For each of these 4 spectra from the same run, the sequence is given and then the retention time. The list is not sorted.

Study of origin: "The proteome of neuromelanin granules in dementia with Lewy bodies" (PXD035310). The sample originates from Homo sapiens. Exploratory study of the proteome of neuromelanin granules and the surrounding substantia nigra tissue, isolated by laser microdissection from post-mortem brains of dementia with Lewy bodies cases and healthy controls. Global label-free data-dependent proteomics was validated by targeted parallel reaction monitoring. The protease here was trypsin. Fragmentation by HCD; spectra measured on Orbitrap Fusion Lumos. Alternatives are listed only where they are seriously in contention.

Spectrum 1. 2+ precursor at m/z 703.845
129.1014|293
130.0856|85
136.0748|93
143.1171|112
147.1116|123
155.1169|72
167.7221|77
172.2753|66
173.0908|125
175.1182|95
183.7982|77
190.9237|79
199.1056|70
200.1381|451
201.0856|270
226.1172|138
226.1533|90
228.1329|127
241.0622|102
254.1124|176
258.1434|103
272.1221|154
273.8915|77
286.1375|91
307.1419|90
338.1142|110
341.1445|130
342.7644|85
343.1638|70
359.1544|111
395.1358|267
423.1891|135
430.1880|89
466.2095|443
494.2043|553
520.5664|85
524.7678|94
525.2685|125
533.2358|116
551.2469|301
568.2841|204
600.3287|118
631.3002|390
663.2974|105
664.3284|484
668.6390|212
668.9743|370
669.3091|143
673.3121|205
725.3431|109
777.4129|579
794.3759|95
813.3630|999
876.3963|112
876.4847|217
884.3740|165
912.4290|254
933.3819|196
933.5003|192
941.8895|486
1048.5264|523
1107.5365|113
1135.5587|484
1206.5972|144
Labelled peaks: y1-H2O at 129.1014; y1-NH3 at 130.0856; y1 at 147.1116; a2 at 173.0908; b2 at 201.0856; b3-H2O at 254.1124; y2-H2O at 258.1434; b3 at 272.1221; b4-H2O at 341.1445; b4 at 359.1544; y3 at 423.1891; y9(2+) at 524.7678; y4-H2O at 533.2358; y4 at 551.2469; y10(2+) at 568.2841; y5-CH4SO at 600.3287; y5 at 664.3284; b8-H2O at 725.3431; y6 at 777.4129; y7 at 876.4847; y8 at 933.5003; y9 at 1048.5264; y10 at 1135.5587; y11 at 1206.5972
Peptide call: EAASN[+0.9840]GVLIQM[+15.9949]EK (0.99)
Retention time: 36.0 min

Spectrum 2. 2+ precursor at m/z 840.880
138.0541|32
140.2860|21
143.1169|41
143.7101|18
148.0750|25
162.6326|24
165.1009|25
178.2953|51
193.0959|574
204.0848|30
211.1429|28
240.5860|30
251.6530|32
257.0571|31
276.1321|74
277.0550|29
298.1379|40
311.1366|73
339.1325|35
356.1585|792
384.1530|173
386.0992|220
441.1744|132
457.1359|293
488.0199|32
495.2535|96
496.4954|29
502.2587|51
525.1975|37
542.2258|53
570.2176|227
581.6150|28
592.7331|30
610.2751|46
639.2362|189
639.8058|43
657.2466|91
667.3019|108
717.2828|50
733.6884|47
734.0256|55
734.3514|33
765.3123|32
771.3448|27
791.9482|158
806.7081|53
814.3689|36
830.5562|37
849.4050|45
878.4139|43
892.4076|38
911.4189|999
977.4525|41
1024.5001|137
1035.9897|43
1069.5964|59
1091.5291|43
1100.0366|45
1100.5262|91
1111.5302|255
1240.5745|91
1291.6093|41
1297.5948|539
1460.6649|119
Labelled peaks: a1 at 193.0959; int LP at 211.1429; a2 at 356.1585; b2 at 384.1530; b3 at 441.1744; y4 at 495.2535; b4 at 570.2176; y5 at 610.2751; b5-H2O at 639.2362; b5 at 657.2466; y6 at 667.3019; y7 at 814.3689; y8 at 911.4189; y9 at 1024.5001; y10 at 1111.5302; y11 at 1240.5745; y12 at 1297.5948; y13 at 1460.6649
Peptide call: [+57.0215]-YYGESLPFGDNSFK (0.85)
Retention time: 77.3 min

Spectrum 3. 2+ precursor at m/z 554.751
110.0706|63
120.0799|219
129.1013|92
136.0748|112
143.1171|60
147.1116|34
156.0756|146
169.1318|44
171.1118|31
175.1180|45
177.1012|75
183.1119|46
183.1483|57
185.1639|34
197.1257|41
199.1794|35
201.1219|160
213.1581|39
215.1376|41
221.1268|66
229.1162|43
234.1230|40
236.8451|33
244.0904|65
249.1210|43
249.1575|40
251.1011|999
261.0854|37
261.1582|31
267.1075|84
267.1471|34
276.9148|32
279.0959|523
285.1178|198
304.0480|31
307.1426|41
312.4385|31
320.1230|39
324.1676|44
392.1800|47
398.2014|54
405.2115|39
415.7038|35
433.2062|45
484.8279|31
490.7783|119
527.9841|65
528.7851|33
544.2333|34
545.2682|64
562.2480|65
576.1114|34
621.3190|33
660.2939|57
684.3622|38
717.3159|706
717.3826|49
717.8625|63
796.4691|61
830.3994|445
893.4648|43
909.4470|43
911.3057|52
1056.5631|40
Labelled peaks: immonium H at 110.0706; immonium F at 120.0799; immonium Y at 136.0748; int LG-CO at 143.1171; y1 at 156.0756; int LG at 171.1118; a2 at 251.1011; b2-H2O at 261.0854; int FI at 261.1582; y2-H2O at 267.1075; b2 at 279.0959; y2 at 285.1178; int GDF at 320.1230; b3 at 392.1800; y3 at 398.2014; y7(2+) at 415.7038; int LGDF at 433.2062; y4 at 545.2682; y5 at 660.2939; y6 at 717.3159; y7 at 830.3994
Peptide call: DYLGDFIEH (0.99)
Retention time: 77.9 min

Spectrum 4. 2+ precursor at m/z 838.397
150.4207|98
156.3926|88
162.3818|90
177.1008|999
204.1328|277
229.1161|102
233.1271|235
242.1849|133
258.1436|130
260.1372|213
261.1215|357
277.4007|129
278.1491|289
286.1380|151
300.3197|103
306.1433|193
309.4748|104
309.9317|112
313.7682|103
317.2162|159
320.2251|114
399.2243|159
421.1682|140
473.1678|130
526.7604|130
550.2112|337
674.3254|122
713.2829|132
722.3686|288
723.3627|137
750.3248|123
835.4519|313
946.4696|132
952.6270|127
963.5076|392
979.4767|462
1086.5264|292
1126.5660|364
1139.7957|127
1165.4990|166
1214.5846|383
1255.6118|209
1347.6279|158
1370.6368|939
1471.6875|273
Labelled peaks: a1 at 177.1008; y2 at 204.1328; a2 at 278.1491; b2 at 306.1433; y3 at 317.2162; b3 at 421.1682; b4 at 550.2112; y6 at 722.3686; y7 at 835.4519; y8 at 963.5076; y9 at 1126.5660; y10 at 1255.6118; y11 at 1370.6368; y12 at 1471.6875
Peptide call: [+57.0215]-FTDEYQLFEELGK (0.85)
Retention time: 99.1 min